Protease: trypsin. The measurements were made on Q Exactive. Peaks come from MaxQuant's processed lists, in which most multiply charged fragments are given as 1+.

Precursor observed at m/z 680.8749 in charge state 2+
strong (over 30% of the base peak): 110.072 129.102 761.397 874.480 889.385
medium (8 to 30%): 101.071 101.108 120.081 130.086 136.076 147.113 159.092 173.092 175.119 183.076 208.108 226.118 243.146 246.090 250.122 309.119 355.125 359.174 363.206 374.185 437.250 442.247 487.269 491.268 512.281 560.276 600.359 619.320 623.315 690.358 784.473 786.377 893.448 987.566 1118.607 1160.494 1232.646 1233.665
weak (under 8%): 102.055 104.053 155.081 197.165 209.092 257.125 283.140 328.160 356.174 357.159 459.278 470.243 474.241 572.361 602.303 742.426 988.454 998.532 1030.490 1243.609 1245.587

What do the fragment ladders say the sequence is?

The precursor is at m/z 680.8749, its charge is 2+, and its neutral mass is 1359.735 Da.

y-ion ladder, read starting at the C-terminus, from H2O plus a proton (19.018):
y1 147.113: +128.095 = K
y2 250.122: +103.009 = C
y3 363.206: +113.084 = L/I
y4 491.268: +128.062 = Q
y5 619.320: +128.052 = Q
y6 690.358: +71.038 = A
y7 761.397: +71.039 = A
y8 874.480: +113.083 = L/I
y9 987.566: +113.086 = L/I
y10 1118.607: +131.041 = M
y11 1232.646: +114.039 = N
Final y -> MH+: 128.10 = K

Reading the b ions from the N-terminus, with a proton (1.007) as the start:
b2 243.146: +242.139 = a mass that would fit E + L/I, or K + N
b3 374.185: +131.039 = M
b4 487.269: +113.084 = L/I
b5 600.359: +113.090 = L/I
b7 742.426: +142.067 = perhaps A + A

The matched sequence, KNMLLAAQQLCK, has a theoretical mass of 1359.737 Da. The steps do not tell L from I, so the letters chosen there are not shown by the ladders.

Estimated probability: 99%
What each peak is:
101.071: imm. Q
101.108: a1
104.053: imm. M
129.102: y1-H2O
130.086: y1-NH3
147.113: y1
226.118: b2-NH3
243.146: b2
246.090: internal NM
250.122: y2
257.125: internal QQ
328.160: internal AQQ
356.174: b3-H2O
357.159: b3-NH3
359.174: internal NML
363.206: y3
374.185: b3
459.278: a4
470.243: b4-NH3
474.241: y4-NH3
487.269: b4
491.268: y4
572.361: a5
600.359: b5
619.320: y5
690.358: y6
742.426: b7
761.397: y7
874.480: y8
987.566: y9
1118.607: y10
1232.646: y11